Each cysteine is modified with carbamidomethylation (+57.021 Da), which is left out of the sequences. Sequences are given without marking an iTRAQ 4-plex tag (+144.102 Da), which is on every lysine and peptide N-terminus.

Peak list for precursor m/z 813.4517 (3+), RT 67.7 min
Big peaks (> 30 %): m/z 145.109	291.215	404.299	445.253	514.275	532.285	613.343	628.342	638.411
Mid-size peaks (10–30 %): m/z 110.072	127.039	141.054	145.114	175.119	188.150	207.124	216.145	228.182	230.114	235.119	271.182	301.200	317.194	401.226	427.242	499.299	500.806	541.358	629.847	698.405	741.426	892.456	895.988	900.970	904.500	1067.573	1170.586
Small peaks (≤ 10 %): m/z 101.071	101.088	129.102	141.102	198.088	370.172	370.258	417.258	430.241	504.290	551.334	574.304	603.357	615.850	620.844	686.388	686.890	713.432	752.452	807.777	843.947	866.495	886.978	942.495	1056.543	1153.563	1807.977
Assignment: ATQSVPKEEISNNNPHLK [0.99]
Mass error: +1.7 ppm | Share of listed intensity explained: 80% | Bond coverage: 14 of 17 | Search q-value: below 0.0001 | Source protein: GrpE protein homolog 1, mitochondrial (Grpel1, Q99LP6) | Stretches of unproven order: P6-K7, S11-N12
Fragment ions:
m/z 101.07: Q immonium
m/z 110.07: H immonium
m/z 145.11: tag ion
m/z 188.15: a1
m/z 207.12: internal-PH-CO
m/z 216.15: b1
m/z 230.11: internal-TQ
m/z 235.12: internal-PH
m/z 271.18: y3++
m/z 291.22: y1
m/z 317.19: b2
m/z 370.26: internal-PK
m/z 404.30: y2
m/z 417.26: a3
m/z 427.24: b3-H2O
m/z 445.25: b3
m/z 499.30: internal-PKE
m/z 500.81: b7++
m/z 504.29: a4
m/z 514.28: b4-H2O
m/z 532.29: b4
m/z 541.36: y3
m/z 613.34: b5-H2O
m/z 620.84: b9-H2O++
m/z 628.34: internal-PKEE
m/z 629.85: b9++
m/z 638.41: y4
m/z 686.39: b10++
m/z 686.89: b10++ M+1
m/z 741.43: internal-PKEEI
m/z 752.45: y5
m/z 807.78: precursor-NH3+++
m/z 843.95: b13++
m/z 866.50: y6
m/z 892.46: b14-NH3++
m/z 895.99: y13-NH3++
m/z 900.97: b14++
m/z 904.50: y13++
m/z 1067.57: y8
m/z 1807.98: y13

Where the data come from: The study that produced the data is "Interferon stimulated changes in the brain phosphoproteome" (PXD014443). In terms of species, the sample is from Mus musculus. Sample details: material: primary astrocytes; extract: singly phosphorylated peptides; fraction: 2. Proteins were proteolysed with trypsin. Source instrument: Q Exactive.